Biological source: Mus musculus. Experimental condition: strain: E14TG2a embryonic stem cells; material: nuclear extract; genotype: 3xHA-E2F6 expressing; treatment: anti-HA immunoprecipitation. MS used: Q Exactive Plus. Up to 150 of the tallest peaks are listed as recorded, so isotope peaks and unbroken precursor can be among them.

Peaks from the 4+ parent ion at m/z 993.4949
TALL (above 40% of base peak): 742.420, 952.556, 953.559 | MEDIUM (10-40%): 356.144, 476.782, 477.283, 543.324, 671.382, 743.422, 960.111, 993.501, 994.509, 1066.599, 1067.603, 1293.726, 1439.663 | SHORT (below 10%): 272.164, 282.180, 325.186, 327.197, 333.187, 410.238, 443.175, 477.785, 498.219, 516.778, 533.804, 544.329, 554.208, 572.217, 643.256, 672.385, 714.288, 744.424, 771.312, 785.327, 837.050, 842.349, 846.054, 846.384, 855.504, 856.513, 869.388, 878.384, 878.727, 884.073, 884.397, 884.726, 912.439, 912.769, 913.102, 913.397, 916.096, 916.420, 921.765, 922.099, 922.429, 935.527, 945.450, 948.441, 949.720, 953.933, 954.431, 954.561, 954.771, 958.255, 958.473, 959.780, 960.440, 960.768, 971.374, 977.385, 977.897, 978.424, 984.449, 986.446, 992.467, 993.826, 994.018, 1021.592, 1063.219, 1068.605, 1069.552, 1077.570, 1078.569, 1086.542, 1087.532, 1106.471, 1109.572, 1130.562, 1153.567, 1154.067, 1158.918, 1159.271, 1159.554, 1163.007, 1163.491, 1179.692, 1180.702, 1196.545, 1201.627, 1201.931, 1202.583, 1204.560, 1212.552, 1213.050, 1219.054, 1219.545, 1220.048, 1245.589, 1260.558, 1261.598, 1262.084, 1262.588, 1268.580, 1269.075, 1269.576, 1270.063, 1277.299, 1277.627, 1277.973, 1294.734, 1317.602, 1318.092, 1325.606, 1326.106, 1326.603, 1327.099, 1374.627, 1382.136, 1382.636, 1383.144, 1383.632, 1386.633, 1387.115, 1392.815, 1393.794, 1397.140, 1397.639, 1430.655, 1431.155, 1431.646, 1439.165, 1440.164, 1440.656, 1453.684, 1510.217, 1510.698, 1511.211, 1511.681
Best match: no reliable match
Precursor neutral mass: 3969.950 Da